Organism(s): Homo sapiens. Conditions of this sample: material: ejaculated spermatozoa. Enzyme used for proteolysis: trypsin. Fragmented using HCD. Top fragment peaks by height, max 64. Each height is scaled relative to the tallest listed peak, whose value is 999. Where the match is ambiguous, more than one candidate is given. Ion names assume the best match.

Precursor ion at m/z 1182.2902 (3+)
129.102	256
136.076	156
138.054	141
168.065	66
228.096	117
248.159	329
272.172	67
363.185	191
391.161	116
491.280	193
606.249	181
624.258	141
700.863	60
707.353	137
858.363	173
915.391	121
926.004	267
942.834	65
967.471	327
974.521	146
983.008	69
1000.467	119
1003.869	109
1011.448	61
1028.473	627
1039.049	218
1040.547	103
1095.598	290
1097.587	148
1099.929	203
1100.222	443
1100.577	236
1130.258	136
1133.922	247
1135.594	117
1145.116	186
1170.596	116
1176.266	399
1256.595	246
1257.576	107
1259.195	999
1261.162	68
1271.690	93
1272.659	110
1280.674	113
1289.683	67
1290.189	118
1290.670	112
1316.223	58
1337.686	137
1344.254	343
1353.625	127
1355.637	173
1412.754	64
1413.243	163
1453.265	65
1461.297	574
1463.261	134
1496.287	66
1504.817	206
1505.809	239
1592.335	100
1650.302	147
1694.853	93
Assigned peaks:
129.102: y1-H2O
136.076: Imm-Y
228.096: b3-H2O
248.159: y2
363.185: y3
391.161: b4-H2O
491.280: y4
606.249: b6-H2O
624.258: b6
707.353: y6
858.363: b8
915.391: b9
926.004: y16^2+
967.471: y8
974.521: y17-H2O^2+
1011.448: b10-NH3
1028.473: b10
1039.049: b19^2+
1095.598: b20^2+
1100.577: y29^3+
1145.116: b21^2+
1176.266: parent-H2O^3+
1256.595: y11
1259.195: y22^2+
1280.674: b24-H2O^2+
1289.683: b24^2+
1290.189: b24^2+ 13C
1344.254: y24^2+
1353.625: b13
1355.637: y12
1412.754: y25^2+
1461.297: y26^2+
1463.261: b27^2+
1496.287: y27-NH3^2+
1504.817: y27^2+
1694.853: b16
Proposed sequence: GTSYQSPHGIPIDLLDRLLIVSTTPYSEKDTK [0.99]
Modified residues: none
Formula: C158H254N40O52
Calculated mass: 3543.8461 Da
Mass error: +0.8 ppm
Matched intensity: 69%
Organism: Homo sapiens
Neutral mass: 3543.849 Da
Residues whose order the peaks leave open: G1-S3, Y4-Q5, P11-D13, L14-D16, R17-L19, S22-T24, P25-Y26, T31-K32